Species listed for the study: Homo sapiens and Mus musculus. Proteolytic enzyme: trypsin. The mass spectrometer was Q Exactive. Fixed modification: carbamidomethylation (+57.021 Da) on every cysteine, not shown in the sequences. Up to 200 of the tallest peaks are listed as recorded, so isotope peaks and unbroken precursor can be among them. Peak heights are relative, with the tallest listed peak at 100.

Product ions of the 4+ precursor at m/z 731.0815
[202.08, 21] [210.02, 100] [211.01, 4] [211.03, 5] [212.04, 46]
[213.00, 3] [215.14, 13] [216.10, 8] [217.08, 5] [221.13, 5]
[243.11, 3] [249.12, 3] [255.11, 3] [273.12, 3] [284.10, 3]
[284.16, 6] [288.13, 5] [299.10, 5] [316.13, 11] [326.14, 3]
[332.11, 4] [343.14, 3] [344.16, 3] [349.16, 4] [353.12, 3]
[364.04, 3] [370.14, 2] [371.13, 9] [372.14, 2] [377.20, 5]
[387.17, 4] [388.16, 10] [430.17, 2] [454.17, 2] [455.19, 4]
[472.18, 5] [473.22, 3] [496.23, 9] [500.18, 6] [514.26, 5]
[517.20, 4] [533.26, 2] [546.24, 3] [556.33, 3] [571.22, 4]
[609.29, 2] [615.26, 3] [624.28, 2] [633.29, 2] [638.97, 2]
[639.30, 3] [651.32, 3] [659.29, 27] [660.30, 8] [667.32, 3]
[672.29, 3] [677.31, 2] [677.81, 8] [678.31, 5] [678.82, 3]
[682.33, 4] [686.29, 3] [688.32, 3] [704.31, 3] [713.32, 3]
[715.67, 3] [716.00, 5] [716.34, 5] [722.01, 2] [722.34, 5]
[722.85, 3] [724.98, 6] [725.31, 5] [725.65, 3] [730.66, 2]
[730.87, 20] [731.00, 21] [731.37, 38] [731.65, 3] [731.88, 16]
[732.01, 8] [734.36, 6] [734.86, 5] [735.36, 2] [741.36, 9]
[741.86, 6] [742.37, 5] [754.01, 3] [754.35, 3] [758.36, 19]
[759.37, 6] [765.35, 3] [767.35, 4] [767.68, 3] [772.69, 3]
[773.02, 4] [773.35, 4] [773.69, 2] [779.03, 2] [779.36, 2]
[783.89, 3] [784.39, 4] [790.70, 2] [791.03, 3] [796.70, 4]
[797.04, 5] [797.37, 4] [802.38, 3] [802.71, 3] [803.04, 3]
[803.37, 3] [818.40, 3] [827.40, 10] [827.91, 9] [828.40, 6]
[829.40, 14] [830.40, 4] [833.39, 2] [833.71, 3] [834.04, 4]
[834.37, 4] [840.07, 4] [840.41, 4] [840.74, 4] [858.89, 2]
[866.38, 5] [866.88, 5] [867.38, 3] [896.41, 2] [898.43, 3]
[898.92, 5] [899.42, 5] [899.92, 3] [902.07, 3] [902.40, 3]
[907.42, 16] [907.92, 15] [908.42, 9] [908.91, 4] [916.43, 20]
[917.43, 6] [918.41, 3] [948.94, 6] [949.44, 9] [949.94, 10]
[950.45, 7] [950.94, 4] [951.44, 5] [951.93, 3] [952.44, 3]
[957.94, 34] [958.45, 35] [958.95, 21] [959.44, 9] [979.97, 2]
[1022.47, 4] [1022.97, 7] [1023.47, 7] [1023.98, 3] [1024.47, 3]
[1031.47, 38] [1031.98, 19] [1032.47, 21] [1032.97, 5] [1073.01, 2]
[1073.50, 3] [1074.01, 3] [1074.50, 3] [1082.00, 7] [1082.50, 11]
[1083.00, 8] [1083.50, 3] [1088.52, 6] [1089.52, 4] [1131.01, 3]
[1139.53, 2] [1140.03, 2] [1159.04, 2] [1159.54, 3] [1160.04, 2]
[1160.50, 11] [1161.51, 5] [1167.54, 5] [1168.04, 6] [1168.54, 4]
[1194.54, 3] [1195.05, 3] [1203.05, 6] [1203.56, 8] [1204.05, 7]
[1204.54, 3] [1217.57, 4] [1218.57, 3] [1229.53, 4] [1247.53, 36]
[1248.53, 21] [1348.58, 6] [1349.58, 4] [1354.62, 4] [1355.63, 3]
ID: SNWEAGNTFTCSVLHEGLH[Oxidation]NHHTEK (moderate, 70%) / SNWEAGNTFTCSVLHEGLHNH[Oxidation]HTEK (very low, 15%)
The peaks do not settle the modification site.
Precursor neutral mass: 2920.297 Da
Peak identities under the best match:
m/z 377.20: y3+
m/z 514.26: y4+
m/z 651.32: y5+
m/z 765.35: y6+
m/z 918.41: y7+
m/z 1088.52: y9+
m/z 1217.57: y10+
m/z 609.29: y10++
m/z 1354.62: y11+
m/z 677.81: y11++
m/z 734.36: y12++
m/z 783.89: y13++
m/z 827.40: y14++
m/z 907.42: y15++
m/z 957.94: y16++
m/z 638.97: y16+++
m/z 1031.47: y17++
m/z 1082.00: y18++
m/z 1167.54: y20++
m/z 1203.05: y21++
m/z 802.38: y21+++
m/z 202.08: b2+
m/z 388.16: b3+
m/z 517.20: b4+
m/z 1204.54: b21++
m/z 249.12: y4-NH3++
m/z 818.40: y14-H2O++
m/z 898.43: y15-H2O++
m/z 898.92: y15-NH3++
m/z 948.94: y16-H2O++
m/z 949.44: y16-NH3++
m/z 1022.47: y17-H2O++
m/z 1022.97: y17-NH3++
m/z 1073.01: y18-H2O++
m/z 1194.54: y21-NH3++
m/z 370.14: b3-H2O+
m/z 371.13: b3-NH3+
m/z 500.18: b4-NH3+
m/z 243.11: internal AGN
m/z 255.11: internal GNT-H2O
m/z 273.12: internal GNT
m/z 344.16: internal AGNT
m/z 387.17: internal WEA
m/z 639.30: y16+++ 13C
m/z 678.31: y11++ 13C
m/z 678.82: y11++ 13C2
m/z 734.86: y12++ 13C
m/z 735.36: y12++ 13C2
m/z 784.39: y13++ 13C
m/z 802.71: y21+++ 13C
m/z 803.04: y21+++ 13C2
m/z 803.37: y21+++ 13C3
m/z 827.91: y14++ 13C
m/z 828.40: y14++ 13C2
m/z 899.42: y15-NH3++ 13C
m/z 899.92: y15-NH3++ 13C2
m/z 907.92: y15++ 13C
m/z 908.42: y15++ 13C2
m/z 908.91: y15++ 13C3
m/z 949.94: y16-NH3++ 13C
m/z 950.45: y16-NH3++ 13C2
m/z 950.94: y16-NH3++ 13C3
m/z 958.45: y16++ 13C
m/z 958.95: y16++ 13C2
m/z 959.44: y16++ 13C3
m/z 1023.47: y17-NH3++ 13C
m/z 1023.98: y17-NH3++ 13C2
m/z 1024.47: y17-NH3++ 13C3
m/z 1031.98: y17++ 13C
m/z 1082.50: y18++ 13C
m/z 1083.00: y18++ 13C2
m/z 1083.50: y18++ 13C3
m/z 1089.52: y9+ 13C
m/z 1168.04: y20++ 13C
m/z 1168.54: y20++ 13C2
m/z 1195.05: y21-NH3++ 13C
m/z 1203.56: y21++ 13C
m/z 1204.05: y21++ 13C2
m/z 1218.57: y10+ 13C
m/z 1355.63: y11+ 13C